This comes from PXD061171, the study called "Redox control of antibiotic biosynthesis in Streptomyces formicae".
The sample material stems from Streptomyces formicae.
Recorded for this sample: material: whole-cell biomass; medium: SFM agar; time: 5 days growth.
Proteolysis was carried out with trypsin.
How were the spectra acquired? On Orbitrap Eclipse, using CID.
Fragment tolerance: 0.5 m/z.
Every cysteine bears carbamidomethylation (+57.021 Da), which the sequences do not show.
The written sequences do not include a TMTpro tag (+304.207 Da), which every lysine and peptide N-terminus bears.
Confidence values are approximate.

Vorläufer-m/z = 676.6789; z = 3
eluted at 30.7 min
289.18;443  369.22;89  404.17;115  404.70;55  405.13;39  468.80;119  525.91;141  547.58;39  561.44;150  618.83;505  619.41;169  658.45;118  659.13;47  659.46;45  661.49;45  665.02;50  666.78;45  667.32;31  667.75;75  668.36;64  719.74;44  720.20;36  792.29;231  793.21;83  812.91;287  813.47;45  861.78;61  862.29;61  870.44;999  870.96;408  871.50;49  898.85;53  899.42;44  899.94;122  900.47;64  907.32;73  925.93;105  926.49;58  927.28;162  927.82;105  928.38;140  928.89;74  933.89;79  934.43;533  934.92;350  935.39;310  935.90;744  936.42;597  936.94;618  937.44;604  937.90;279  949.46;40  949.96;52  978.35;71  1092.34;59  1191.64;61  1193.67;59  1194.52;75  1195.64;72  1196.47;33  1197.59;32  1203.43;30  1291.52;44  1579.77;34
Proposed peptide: KAQNADDSGEDGGR [0.99]
Modifications: only the fixed ones | Chemical formula: C69[13C]14H136N22[15N]4O32 | Theoretical neutral mass: 2027.0165 Da | Share of listed intensity explained: 41% | Bonds covered: 10 of 13 | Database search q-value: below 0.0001 | Taxon: Streptomyces formicae | Residues the ladder does not order: D7-E10
Marked peaks:
289.18;443 [y3]  369.22;89 [b1²⁺]  404.17;115 [y4]  404.70;55 [b2²⁺]  405.13;39 [unassigned]  468.80;119 [b3²⁺]  525.91;141 [b4²⁺]  547.58;39 [unassigned]  561.44;150 [b5²⁺]  618.83;505 [b6²⁺]  619.41;169 [unassigned]  658.45;118 [unassigned]  659.13;47 [unassigned]  659.46;45 [unassigned]  661.49;45 [unassigned]  665.02;50 [unassigned]  666.78;45 [unassigned]  667.32;31 [b7-H2O²⁺]  667.75;75 [unassigned]  668.36;64 [unassigned]  719.74;44 [unassigned]  720.20;36 [unassigned]  792.29;231 [y8]  793.21;83 [y8 M+1]  812.91;287 [b10²⁺]  813.47;45 [unassigned]  861.78;61 [unassigned]  862.29;61 [unassigned]  870.44;999 [b11²⁺]  870.96;408 [unassigned]  871.50;49 [unassigned]  898.85;53 [b12²⁺]  899.42;44 [unassigned]  899.94;122 [unassigned]  900.47;64 [unassigned]  907.32;73 [y9]  925.93;105 [unassigned]  926.49;58 [unassigned]  927.28;162 [b13²⁺]  927.82;105 [unassigned]  928.38;140 [unassigned]  928.89;74 [unassigned]  933.89;79 [unassigned]  934.43;533 [unassigned]  934.92;350 [unassigned]  935.39;310 [unassigned]  935.90;744 [unassigned]  936.42;597 [b3]  936.94;618 [unassigned]  937.44;604 [unassigned]  937.90;279 [unassigned]  949.46;40 [unassigned]  949.96;52 [unassigned]  978.35;71 [y10]  1092.34;59 [y11]  1191.64;61 [unassigned]  1193.67;59 [unassigned]  1194.52;75 [unassigned]  1195.64;72 [unassigned]  1196.47;33 [unassigned]  1197.59;32 [unassigned]  1203.43;30 [y12-NH3]  1291.52;44 [y13]  1579.77;34 [unassigned]